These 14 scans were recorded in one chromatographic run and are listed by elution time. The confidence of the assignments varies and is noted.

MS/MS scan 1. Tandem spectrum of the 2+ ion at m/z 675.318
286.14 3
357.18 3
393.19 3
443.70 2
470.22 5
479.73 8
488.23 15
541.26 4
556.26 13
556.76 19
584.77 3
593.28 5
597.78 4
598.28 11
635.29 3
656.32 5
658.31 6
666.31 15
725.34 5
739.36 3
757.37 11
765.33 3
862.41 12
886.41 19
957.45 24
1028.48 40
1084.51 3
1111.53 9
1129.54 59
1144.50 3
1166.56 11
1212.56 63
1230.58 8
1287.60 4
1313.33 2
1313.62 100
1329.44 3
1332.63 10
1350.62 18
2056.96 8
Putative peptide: KEETPATEAATTT
How sure: 99%
Calculated mass: 1348.6358 Da
Explained intensity: 61%
Bond coverage: 8 of 12
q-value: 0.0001
From protein: PH domain-containing protein (PDIGIT_LOCUS1095, A0A9W4U303)
Position in protein: 554-566
Protein's organism: Periconia digitata
Order not shown by the fragments: K1-T4, P5-A6
Annotation:
1212.56  b12-H2O+
1129.54  b11+
1028.48  b10+
957.45  b9+
886.41  b8+
556.76  b11-NH3++
488.23  b4+
666.31  prec-H2O++
556.26  b11-H2O++
862.41  y9+
757.37  b7+
1111.53  b11-H2O+
1230.58  b12+
656.32  b6+
470.22  b4-H2O+
593.28  y6+
541.26  internal PATEAA
739.36  b7-H2O+
393.19  y4+
443.70  b8++

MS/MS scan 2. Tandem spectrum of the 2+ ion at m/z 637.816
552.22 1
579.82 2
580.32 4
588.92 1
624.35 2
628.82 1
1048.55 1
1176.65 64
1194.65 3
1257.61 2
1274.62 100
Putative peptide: RES[Phospho]VVHQLAR
How sure: 55%
Annotation:
624.35  y5+
628.82  prec-H2O++
552.22  b4+

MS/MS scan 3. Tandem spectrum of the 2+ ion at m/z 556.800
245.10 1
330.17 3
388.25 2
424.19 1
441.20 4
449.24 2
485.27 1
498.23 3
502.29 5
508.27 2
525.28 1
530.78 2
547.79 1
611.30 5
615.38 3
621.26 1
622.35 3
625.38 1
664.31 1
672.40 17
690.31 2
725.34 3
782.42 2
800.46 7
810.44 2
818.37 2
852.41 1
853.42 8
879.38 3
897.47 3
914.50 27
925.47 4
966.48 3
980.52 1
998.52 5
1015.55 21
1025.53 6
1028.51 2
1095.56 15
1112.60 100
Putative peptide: PTNQGINQLK
How sure: 99%
Calculated mass: 1111.5986 Da
Explained intensity: 80%
Bond coverage: 9 of 9
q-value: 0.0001
From protein: Ribosomal protein L15 (PDIGIT_LOCUS3379, A0A9W4U6I8)
Position in protein: 84-93
Protein's organism: Periconia digitata
Order not shown by the fragments: none
Annotation:
1112.60  prec+
914.50  y8+
1015.55  y9+
672.40  y6+
853.42  b8+
800.46  y7+
502.29  y4+
611.30  b6+
998.52  y9-NH3+
441.20  b4+
615.38  y5+
725.34  b7+
897.47  y8-NH3+
498.23  b5+
966.48  b9+
508.27  y9++
388.25  y3+
449.24  y8-NH3++
547.79  prec-H2O++
485.27  y4-NH3+

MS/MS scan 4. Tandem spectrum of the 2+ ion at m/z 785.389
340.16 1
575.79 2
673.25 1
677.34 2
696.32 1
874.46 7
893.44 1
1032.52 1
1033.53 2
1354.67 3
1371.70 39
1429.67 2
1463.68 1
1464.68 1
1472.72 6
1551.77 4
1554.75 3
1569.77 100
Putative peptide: PTPGANGTPQASVSSAK
How sure: 85%
Calculated mass: 1568.7794 Da
Explained intensity: 67%
Bond coverage: 3 of 16
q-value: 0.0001
From protein: HTH La-type RNA-binding domain-containing protein (PDIGIT_LOCUS914, A0A9W4U2B0)
Position in protein: 213-229
Protein's organism: Periconia digitata
Order not shown by the fragments: T2-N6, G7-T8, P9-K17
Annotation:
1569.77  prec+
874.46  y9+
1472.72  y16+
677.34  y15-H2O++
1033.53  y11+ 13C
1032.52  y11+
696.32  b8+
340.16  internal PGAN

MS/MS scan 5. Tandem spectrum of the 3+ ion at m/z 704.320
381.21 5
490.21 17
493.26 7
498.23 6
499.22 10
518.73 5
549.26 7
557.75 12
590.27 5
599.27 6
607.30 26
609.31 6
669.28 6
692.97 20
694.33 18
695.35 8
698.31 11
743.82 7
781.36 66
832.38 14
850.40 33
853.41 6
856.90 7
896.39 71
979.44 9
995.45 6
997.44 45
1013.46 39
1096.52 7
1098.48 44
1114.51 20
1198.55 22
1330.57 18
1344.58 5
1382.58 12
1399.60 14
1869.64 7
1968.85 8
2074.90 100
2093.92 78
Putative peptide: AAVTHPDGTYTTDSSPEYAK
How sure: 90%
Calculated mass: 2109.9491 Da
Explained intensity: 63%
Bond coverage: 9 of 19
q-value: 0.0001
From protein: NADP-dependent oxidoreductase domain-containing protein (PDIGIT_LOCUS15023, A0A9W4XSD0)
Position in protein: 87-106
Protein's organism: Periconia digitata
Order not shown by the fragments: V3-T9, P16-E17, Y18-K20
Annotation:
896.39  y8+
781.36  y7+
997.44  y9+
1098.48  y10+
1013.46  b10+
850.40  b9+
607.30  y5+
1114.51  b11+
694.33  y6+
1330.57  b13+
490.21  y9-H2O++
832.38  b9-H2O+
1399.60  b14-H2O+
557.75  b11++
698.31  prec-H2O+++
499.22  y9++
979.44  y9-H2O+
1968.85  y18+
743.82  b15-H2O++
498.23  b10-H2O++
599.27  b12-H2O++
995.45  b10-H2O+
1344.58  y12-H2O+
381.21  y3+
590.27  y5-NH3+

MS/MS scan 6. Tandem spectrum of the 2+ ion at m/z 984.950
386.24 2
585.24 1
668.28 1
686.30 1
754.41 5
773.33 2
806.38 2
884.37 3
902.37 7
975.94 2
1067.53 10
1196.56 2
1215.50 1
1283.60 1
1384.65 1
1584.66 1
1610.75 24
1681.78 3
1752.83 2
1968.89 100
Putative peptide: ESAAPETSEPSEPAAEPAAK
How sure: 90%
Calculated mass: 1967.8960 Da
Explained intensity: 98%
Bond coverage: 9 of 19
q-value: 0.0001
From protein: Uncharacterized protein (PDIGIT_LOCUS7175, A0A9W4UFV2)
Position in protein: 1260-1279
Protein's organism: Periconia digitata
Order not shown by the fragments: E1-S2, P5-E6, P10-E12, P13-E16, P17-K20
Annotation:
1968.89  prec+
1610.75  y16+
1067.53  y11+
902.37  b9+
754.41  y8+
1681.78  y17+
884.37  b9-H2O+
386.24  y4+
1752.83  y18+
1196.56  y12+
975.94  prec-H2O++
773.33  b8+
686.30  b7+
1215.50  b12+
1384.65  y14+
1283.60  y13+
668.28  b7-H2O+
585.24  b6+

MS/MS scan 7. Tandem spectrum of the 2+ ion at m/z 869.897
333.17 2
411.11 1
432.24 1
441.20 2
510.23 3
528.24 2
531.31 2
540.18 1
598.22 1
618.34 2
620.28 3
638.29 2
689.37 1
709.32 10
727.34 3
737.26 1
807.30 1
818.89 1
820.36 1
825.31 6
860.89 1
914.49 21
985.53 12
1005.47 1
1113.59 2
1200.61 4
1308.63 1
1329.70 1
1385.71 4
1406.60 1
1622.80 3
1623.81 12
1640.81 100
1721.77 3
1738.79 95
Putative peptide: S[Phospho]SVGQSQAPQASVVADK
How sure: 70%
Lower-ranked matches: SS[Phospho]VGQSQAPQASVVADK, 30%
Localization is not certain.
From protein: Uncharacterized protein (PDIGIT_LOCUS6694, A0A9W4UCF4)
Position in protein: 1064-1080
Protein's organism: Periconia digitata
Annotation for the first candidate:
1738.79  prec+
914.49  y9+
985.53  y10+
825.31  b8+
1200.61  y12+
1385.71  y14+
727.34  b8-H3PO4+
1113.59  y11+
528.24  b6-H3PO4+
618.34  y6+
333.17  y3+
441.20  b5-H3PO4+
531.31  y5+
807.30  b8-H2O+
1308.63  b14-H3PO4+
689.37  y7+
432.24  y4+
737.26  b7-NH3+
860.89  prec-H2O++
1406.60  b14+

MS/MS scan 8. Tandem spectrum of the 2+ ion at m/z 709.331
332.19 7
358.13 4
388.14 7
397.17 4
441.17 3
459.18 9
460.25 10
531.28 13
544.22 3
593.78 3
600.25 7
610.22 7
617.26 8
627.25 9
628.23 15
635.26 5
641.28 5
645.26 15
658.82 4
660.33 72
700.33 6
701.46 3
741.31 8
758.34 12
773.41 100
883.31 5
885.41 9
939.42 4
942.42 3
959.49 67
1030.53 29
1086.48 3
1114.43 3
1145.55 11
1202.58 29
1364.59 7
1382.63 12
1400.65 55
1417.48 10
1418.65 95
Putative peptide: TNGDAWLEAQGQK
How sure: 99%
Calculated mass: 1416.6634 Da
Explained intensity: 65%
Bond coverage: 10 of 12
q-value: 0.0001
From protein: Iron-sulfur cluster biogenesis chaperone, mitochondrial (PDIGIT_LOCUS10318, A0A9W4UK86)
Position in protein: 143-155
Protein's organism: Periconia digitata
Order not shown by the fragments: G11-K13
Annotation:
773.41  y7+
660.33  y6+
959.49  y8+
1202.58  y11+
1030.53  y9+
628.23  b6-NH3+
645.26  b6+
531.28  y5+
758.34  b7+
1145.55  y10+
460.25  y4+
627.25  b6-H2O+
459.18  b5+
741.31  b7-NH3+
617.26  a6+
332.19  y3+
388.14  b4+
700.33  prec-H2O++
658.82  y12++
358.13  internal NGDA
1086.48  b10+
441.17  b5-H2O+

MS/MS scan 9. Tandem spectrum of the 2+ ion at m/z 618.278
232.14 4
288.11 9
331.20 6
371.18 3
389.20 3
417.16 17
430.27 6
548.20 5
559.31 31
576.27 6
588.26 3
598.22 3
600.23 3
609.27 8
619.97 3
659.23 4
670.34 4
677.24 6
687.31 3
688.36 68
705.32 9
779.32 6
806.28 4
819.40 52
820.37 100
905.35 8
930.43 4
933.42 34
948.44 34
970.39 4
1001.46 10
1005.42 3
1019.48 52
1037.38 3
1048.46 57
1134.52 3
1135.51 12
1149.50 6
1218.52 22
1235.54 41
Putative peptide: TDAEMEEVVGR
How sure: 99%
Calculated mass: 1234.5500 Da
Explained intensity: 57%
Bond coverage: 9 of 10
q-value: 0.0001
From protein: Proteasome subunit alpha type (PDIGIT_LOCUS4193, A0A9W4U7Z7)
Position in protein: 231-241
Protein's organism: Periconia digitata
Order not shown by the fragments: G10-R11
Annotation:
688.36  y6+
819.40  y7+
1019.48  y9+
1235.54  prec+
948.44  y8+
559.31  y5+
417.16  b4+
1001.46  y9-H2O+
288.11  b3+
609.27  prec-H2O++
905.35  b8+
331.20  y3+
430.27  y4+
677.24  b6+
548.20  b5+
930.43  y8-H2O+
806.28  b7+
670.34  y6-H2O+
232.14  y2+
659.23  b6-H2O+
1134.52  y10+

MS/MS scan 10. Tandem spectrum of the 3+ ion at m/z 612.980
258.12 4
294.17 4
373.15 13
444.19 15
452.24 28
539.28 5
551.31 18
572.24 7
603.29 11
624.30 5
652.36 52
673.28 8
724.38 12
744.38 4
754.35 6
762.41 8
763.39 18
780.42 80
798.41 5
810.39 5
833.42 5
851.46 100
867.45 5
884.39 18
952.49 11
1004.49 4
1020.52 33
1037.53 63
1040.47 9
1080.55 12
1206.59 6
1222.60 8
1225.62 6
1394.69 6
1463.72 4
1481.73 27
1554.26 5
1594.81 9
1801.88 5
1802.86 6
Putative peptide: NQLSNSIQDIANVHQR
How sure: 70%
Annotation:
1481.73  y13+
1080.55  y9+
724.38  y6+
952.49  y8+
1594.81  y14+
1394.69  y12+
867.45  b8-H2O+
1463.72  y13-H2O+

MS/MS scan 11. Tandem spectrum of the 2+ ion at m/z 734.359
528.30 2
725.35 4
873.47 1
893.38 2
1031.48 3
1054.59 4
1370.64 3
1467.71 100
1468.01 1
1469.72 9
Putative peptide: PPIEPEDDVTDLK
How sure: 65%
Annotation:
1467.71  prec+
725.35  prec-H2O++
1031.48  y9+
1370.64  y12+
893.38  b8+

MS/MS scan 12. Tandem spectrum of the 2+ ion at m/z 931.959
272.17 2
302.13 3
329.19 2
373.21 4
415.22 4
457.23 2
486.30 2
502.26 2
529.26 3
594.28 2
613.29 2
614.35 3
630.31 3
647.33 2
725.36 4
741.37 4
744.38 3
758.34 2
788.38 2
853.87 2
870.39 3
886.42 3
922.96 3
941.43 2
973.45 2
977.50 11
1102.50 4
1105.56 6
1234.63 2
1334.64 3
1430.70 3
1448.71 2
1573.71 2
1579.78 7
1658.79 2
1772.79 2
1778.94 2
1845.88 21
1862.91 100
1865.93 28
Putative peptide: SVDINTQQSFEQLTPR
How sure: 99%
Calculated mass: 1861.9170 Da
Explained intensity: 62%
Bond coverage: 11 of 15
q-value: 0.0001
From protein: MPN domain-containing protein (PDIGIT_LOCUS7997, A0A9W4XKG4)
Position in protein: 127-142
Protein's organism: Periconia digitata
Order not shown by the fragments: S1-D3, F10-E11, P15-R16
Annotation:
1862.91  prec+
977.50  y8+
1105.56  y9+
415.22  b4+
1102.50  b10-H2O+
373.21  y3+
1430.70  y12-H2O+
614.35  y5+
302.13  b3+
529.26  b5+
886.42  b8+
922.96  prec-H2O++
630.31  b6+
613.29  b6-NH3+
486.30  y4+
973.45  b9+
1448.71  y12+
272.17  y2+
1658.79  y14-H2O+

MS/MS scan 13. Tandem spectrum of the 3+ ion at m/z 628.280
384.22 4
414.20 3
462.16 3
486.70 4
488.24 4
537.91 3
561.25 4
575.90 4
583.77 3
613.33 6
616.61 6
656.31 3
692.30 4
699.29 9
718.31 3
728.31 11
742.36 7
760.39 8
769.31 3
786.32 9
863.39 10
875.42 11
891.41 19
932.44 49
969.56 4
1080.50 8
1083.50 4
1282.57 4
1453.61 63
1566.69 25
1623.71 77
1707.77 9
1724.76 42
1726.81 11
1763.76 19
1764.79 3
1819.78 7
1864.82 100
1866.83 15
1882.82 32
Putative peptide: TGTGLGDDSFGDFEHLSK
How sure: 99%
Calculated mass: 1881.8381 Da
Explained intensity: 58%
Bond coverage: 9 of 17
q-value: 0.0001
From protein: Uncharacterized protein (PDIGIT_LOCUS6694, A0A9W4UCF4)
Position in protein: 1274-1291
Protein's organism: Periconia digitata
Order not shown by the fragments: T1-G2, G6-D8, S9-F10, E14-K18
Annotation:
1623.71  y15+
1453.61  y13+
932.44  y8+
1724.76  y16+
1882.82  prec+
1566.69  y14+
1763.76  y17-H2O+
875.42  y7+
786.32  b9-H2O+
699.29  b8-H2O+
760.39  y6+
613.33  y5+
718.31  y13-H2O++
583.77  y10++

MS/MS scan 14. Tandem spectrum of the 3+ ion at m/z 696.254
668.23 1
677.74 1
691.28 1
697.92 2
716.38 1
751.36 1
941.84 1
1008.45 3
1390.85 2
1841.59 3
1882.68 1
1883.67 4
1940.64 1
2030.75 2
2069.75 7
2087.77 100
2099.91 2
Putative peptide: GFDDTQAGSFPC[Carbamidomethyl]GGFDEVK with an iron(III) ion in place of three protons (+52.911 Da) (unlocalised)
How sure: 40%
Annotation:
1841.59  b17+
1008.45  y9+
1940.64  b18+
1882.68  y17+
751.36  y7+
941.84  y17++

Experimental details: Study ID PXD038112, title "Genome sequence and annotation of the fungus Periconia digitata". The sample was taken from Periconia digitata. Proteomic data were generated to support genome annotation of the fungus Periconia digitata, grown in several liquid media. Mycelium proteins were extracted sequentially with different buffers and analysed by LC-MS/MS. Recorded for this sample: strain: Y3 (CNCM I-4278); material: mycelium. Proteins were subjected to digestion with trypsin. The instrument used was timsTOF Pro.